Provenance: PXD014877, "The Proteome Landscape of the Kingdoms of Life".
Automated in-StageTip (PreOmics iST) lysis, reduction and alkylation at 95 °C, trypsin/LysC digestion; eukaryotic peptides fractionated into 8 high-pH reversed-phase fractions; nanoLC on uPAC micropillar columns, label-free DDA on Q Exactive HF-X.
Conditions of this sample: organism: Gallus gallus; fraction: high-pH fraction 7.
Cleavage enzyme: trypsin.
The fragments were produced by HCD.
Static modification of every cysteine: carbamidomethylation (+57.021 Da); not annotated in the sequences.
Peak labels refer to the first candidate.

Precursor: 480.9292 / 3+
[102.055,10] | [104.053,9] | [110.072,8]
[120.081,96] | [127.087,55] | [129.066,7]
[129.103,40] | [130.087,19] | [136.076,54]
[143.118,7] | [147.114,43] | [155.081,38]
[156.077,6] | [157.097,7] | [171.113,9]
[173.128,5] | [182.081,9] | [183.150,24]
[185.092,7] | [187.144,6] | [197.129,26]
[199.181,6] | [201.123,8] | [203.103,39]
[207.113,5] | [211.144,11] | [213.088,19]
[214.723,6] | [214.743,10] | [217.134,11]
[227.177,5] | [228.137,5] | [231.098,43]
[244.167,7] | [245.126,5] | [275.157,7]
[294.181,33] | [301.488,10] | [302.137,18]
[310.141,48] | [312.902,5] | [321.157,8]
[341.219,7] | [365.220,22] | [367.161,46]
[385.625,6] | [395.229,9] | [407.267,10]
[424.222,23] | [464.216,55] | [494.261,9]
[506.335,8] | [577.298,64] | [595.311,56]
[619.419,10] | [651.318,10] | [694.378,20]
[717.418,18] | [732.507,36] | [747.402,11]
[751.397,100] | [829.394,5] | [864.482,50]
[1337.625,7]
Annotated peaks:
m/z 147.114: y1
m/z 294.181: y2
m/z 365.220: y3
m/z 494.261: y4
m/z 595.311: y5
m/z 694.378: y6
m/z 751.397: y7
m/z 864.482: y8
m/z 155.081: b2
m/z 367.161: b4
m/z 464.216: b5
m/z 577.298: b6
m/z 747.402: b8
m/z 129.103: y1-H2O
m/z 130.087: y1-NH3
m/z 127.087: a2
m/z 143.118: internal-LG-CO
m/z 157.097: internal-GV
m/z 171.113: internal-LG
m/z 173.128: internal-VT-CO
m/z 183.150: internal-PI-CO
m/z 185.092: internal-PD-CO
m/z 199.181: internal-IL-CO
m/z 201.123: internal-VT
m/z 203.103: internal-TE-CO
m/z 211.144: internal-PI
m/z 213.088: internal-PD
m/z 227.177: internal-IL
m/z 231.098: internal-TE
m/z 302.137: internal-TEA
m/z 310.141: internal-PPD
m/z 102.055: imm. E
m/z 120.081: imm. F
Peptide candidates:
* GPPDPILGVTEAFK, 0.99
PTMs: none
Formula: C67H105N15O20
Intensity explained: 74%
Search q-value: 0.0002
Neutral mass: 1439.766 Da
Order not fixed by the main ion series: G1-P2, P3-D4